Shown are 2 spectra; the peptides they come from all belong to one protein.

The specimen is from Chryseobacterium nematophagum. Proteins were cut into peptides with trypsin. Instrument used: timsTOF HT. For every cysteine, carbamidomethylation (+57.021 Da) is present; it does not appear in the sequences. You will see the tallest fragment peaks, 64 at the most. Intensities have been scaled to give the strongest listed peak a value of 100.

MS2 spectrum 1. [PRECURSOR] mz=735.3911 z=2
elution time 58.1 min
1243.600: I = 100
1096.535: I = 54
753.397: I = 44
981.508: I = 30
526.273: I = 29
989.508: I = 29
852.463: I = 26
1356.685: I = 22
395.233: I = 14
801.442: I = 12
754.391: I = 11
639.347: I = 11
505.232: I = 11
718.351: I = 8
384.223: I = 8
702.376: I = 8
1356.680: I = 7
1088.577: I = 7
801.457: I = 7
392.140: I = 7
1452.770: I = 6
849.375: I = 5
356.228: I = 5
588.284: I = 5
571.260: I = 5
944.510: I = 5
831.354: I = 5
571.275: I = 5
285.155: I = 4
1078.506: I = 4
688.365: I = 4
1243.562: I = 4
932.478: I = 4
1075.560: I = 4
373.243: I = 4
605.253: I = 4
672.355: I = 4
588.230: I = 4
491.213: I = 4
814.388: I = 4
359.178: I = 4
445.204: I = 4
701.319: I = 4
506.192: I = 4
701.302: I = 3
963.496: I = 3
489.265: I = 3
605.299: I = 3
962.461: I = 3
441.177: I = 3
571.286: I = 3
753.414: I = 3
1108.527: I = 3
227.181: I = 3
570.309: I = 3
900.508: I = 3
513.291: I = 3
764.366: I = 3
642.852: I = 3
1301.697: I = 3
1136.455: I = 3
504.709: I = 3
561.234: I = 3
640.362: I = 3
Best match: ILFDEVNIMFTK (prob. 99%)
Fragment assignments: 356.228 -> b3-H2O; 395.233 -> y3; 489.265 -> b4; 491.213 -> int FDEV; 505.232 -> int LFDE; 526.273 -> y4; 639.347 -> y5; 753.397 -> y6; 814.388 -> b7-NH3; 852.463 -> y7; 944.510 -> b8; 963.496 -> y8-H2O; 981.508 -> y8; 1075.560 -> b9; 1096.535 -> y9; 1243.600 -> y10; 1356.685 -> y11

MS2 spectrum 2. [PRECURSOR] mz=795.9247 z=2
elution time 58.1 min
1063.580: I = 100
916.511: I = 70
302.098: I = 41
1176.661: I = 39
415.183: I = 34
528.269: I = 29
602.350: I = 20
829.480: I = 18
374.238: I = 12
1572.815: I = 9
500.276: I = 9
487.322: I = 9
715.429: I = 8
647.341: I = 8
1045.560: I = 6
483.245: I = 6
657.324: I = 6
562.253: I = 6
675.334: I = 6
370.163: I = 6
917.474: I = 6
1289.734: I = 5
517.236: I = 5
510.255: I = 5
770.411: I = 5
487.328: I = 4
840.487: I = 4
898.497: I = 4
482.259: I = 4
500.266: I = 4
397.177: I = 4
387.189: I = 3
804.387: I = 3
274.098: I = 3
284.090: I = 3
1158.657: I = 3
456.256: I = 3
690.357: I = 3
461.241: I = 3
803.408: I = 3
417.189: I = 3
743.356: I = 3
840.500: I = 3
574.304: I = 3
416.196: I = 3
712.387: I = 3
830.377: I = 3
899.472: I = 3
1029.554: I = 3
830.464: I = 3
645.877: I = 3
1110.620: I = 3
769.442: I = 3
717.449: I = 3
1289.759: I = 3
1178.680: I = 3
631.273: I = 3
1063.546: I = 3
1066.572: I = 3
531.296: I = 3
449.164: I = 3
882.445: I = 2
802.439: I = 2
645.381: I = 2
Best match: DGELLFSNIDLNLK (prob. 99%)
Fragment assignments: 274.098 -> a3; 284.090 -> b3-H2O; 302.098 -> b3; 374.238 -> y3; 387.189 -> a4; 397.177 -> b4-H2O; 415.183 -> b4; 487.322 -> y4; 510.255 -> b5-H2O; 528.269 -> b5; 602.350 -> y5; 645.381 -> y11++; 645.877 -> y11++ 13C; 647.341 -> a6; 657.324 -> b6-H2O; 675.334 -> b6; 715.429 -> y6; 829.480 -> y7; 898.497 -> y8-H2O; 899.472 -> y8-NH3; 916.511 -> y8; 1045.560 -> y9-H2O; 1063.580 -> y9; 1158.657 -> y10-H2O; 1176.661 -> y10; 1289.759 -> y11

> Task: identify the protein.
Probable ATP-binding protein YbiT (D1631_01175, A0A3M7LGC0).

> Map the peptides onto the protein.
ILFDEVNIMFTK (15-26), DGELLFSNIDLNLK (330-343).

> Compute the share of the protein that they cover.
They account for 26 of the protein's 540 residues (5%).